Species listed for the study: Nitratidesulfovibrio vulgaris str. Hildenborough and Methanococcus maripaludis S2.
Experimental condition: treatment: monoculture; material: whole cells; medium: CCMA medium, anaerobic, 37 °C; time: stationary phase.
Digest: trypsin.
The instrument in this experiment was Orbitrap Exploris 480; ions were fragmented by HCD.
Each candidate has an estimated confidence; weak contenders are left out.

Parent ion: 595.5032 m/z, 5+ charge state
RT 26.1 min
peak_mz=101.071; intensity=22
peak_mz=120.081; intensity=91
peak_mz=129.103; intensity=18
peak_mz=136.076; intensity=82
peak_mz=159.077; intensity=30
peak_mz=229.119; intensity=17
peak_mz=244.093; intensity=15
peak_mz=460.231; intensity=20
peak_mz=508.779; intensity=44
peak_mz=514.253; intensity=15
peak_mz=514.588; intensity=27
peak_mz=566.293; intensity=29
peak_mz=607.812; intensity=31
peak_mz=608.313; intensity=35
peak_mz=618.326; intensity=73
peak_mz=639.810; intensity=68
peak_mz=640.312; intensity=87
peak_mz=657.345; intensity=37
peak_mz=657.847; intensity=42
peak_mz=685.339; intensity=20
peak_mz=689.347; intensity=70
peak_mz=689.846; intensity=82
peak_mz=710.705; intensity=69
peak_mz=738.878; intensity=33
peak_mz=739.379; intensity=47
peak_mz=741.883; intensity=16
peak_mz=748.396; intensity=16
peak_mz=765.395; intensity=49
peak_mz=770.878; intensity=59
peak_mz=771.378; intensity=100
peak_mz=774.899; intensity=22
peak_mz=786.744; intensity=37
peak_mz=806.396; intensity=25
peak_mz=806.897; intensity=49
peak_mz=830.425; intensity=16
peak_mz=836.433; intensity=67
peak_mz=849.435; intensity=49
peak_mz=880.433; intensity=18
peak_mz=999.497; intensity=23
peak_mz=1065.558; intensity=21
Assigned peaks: 685.34 y12^2; 741.88 y13^2; 1065.56 y19^2; 710.71 y19^3; 748.40 y20^3; 786.74 y21^3; 830.43 y22^3; 849.44 y23^3; 129.10 y1-H2O; 101.07 a2
Best hit: GALDAGMDIPHGDKIIADEERLN[+0.9840]GTHVK
Probability correct: 70%
Neutral mass: 2972.480 Da